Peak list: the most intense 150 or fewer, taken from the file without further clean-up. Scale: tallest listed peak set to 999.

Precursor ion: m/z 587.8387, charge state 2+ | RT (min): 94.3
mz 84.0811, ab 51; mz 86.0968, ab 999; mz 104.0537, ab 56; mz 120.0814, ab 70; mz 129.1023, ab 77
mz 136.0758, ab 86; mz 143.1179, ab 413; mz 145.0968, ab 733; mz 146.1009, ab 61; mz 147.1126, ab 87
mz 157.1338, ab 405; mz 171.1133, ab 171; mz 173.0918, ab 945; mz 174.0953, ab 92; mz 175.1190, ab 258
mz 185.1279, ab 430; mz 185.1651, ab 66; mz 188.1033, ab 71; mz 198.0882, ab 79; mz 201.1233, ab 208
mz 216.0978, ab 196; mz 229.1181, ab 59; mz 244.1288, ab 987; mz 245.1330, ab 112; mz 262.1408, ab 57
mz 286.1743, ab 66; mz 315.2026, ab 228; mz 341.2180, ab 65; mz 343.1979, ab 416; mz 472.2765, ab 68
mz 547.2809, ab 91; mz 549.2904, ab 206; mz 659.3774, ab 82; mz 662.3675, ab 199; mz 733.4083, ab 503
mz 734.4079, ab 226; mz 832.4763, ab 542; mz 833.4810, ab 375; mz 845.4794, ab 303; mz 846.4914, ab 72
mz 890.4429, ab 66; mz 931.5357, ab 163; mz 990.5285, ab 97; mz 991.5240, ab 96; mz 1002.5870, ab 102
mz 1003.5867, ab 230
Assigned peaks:
| m/z | ion |
|---|---|
| 147.1126 | y1 +K |
| 262.1408 | y2 +D |
| 549.2904 | y5 +TSV |
| 662.3675 | y6 +L |
| 733.4083 | y7 +A |
| 832.4763 | y8 +V |
| 931.5357 | y9 +V |
| 1002.5870 | y10 +A |
| 173.0918 | b2 +TA |
| 244.1288 | b3 +A |
| 343.1979 | b4 +V |
| 129.1023 | y1-H2O |
| 145.0968 | a2 |
| 315.2026 | a4 |
| 143.1179 | AV-CO internal |
| 157.1338 | AL-CO internal |
| 171.1133 | AV internal |
| 185.1279 | AL internal |
| 286.1743 | ALT internal |
| 341.2180 | AAVV internal |
| 84.0811 | imm(K-NH3) |
| 86.0968 | imm(L/I) |
| 146.1009 | a2 isotope |
| 174.0953 | b2 isotope |
| 245.1330 | b3 isotope |
| 734.4079 | y7 isotope |
| 833.4810 | y8 isotope |
Potential peptides:
* TAAVVALTSVDK, almost certain, 99%
PTMs: none
Elemental formula: C51H91N13O18
Explained intensity: 79%
Measured neutral mass: 1173.663 Da
Order taken from the database: T1-A2, T8-V10

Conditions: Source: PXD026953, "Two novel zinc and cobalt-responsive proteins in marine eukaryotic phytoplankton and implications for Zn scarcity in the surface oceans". Conditions of this sample: organism: Thalassiosira pseudonana; strain: CCMP1335; material: whole cells; treatment: zinc added (no cobalt); time: log phase; medium: EDTA-buffered trace metal seawater medium. Digestion protease: trypsin. What were the spectra measured on? Q Exactive.